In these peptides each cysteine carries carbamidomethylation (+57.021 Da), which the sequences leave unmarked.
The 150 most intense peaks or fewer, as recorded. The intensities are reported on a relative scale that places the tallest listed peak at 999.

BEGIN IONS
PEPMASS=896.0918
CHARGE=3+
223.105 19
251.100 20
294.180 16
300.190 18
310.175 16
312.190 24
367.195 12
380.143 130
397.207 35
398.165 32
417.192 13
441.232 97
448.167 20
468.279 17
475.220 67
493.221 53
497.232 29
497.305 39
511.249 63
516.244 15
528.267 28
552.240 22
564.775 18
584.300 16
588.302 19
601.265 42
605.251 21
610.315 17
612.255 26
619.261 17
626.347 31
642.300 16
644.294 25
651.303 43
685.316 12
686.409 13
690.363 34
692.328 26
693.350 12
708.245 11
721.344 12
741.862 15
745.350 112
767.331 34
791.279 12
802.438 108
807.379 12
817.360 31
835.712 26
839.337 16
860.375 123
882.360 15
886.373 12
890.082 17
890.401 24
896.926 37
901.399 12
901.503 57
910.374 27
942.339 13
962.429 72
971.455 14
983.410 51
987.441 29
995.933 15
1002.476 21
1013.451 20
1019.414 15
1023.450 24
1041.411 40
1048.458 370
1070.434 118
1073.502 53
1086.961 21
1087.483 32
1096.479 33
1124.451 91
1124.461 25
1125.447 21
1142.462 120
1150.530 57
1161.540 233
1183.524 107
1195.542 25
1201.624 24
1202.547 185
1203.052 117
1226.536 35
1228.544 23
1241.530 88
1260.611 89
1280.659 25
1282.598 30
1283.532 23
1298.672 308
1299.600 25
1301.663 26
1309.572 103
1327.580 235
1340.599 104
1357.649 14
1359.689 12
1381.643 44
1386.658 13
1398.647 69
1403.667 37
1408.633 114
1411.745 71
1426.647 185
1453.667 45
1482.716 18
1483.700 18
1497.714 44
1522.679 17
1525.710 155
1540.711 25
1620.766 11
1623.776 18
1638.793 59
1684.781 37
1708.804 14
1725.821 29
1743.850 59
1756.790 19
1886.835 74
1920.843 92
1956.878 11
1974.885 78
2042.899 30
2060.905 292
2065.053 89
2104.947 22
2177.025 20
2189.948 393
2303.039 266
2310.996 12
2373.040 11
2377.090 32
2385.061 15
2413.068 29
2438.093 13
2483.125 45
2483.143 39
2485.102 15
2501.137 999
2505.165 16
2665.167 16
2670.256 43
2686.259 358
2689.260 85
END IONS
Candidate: no confident match

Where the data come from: Organism: Mus musculus. Sample conditions: material: sperm from caudal epididymis; time: 8 weeks old; multiplexed genotypes: Tmem232 knockout and wild type. The protease here was trypsin. Tandem mass spectra were obtained on timsTOF Pro. Processing: isotope clusters collapsed and converted to charge 1; other peaks left as measured.